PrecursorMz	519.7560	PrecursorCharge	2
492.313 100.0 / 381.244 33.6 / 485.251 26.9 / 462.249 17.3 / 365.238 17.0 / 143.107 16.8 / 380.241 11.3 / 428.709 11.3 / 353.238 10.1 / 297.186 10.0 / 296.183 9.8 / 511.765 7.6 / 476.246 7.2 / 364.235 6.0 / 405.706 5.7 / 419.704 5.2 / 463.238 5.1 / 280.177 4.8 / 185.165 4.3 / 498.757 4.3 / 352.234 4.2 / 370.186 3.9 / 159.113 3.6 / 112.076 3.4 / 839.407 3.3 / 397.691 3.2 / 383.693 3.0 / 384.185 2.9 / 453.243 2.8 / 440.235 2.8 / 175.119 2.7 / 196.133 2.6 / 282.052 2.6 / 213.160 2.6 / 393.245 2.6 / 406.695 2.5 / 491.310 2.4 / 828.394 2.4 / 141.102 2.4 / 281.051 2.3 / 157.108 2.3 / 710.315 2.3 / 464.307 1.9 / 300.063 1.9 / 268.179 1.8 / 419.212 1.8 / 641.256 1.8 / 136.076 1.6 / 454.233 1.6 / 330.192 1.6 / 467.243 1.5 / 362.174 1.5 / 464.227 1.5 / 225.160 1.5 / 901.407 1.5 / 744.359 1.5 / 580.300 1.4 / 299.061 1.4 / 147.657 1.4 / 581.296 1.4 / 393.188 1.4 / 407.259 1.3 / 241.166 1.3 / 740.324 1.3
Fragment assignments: 175.119 (y1 +R), 580.300 (y4 +ELY), 839.407 (y6 +C[+57.0215]V), 157.108 (y1-H2O), 136.076 (imm. Y)
ID: AQC[+57.0215]VELYR - good, 90%
Mods: carbamidomethylation on C3
Mass error: +1.0 ppm
Protein: Putative fatty-acid--CoA ligase fadD25 (fadD25, P9WQ45)
Location: 567-574
Precursor neutral mass: 1037.497 Da

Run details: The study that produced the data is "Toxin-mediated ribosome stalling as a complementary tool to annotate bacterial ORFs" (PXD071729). Sample source (organism): Mycobacterium tuberculosis H37Rv. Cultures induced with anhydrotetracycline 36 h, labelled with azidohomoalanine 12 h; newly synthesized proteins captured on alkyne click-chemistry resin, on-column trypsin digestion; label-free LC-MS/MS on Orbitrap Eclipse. The digestion used trypsin. MS/MS acquired on Orbitrap Eclipse.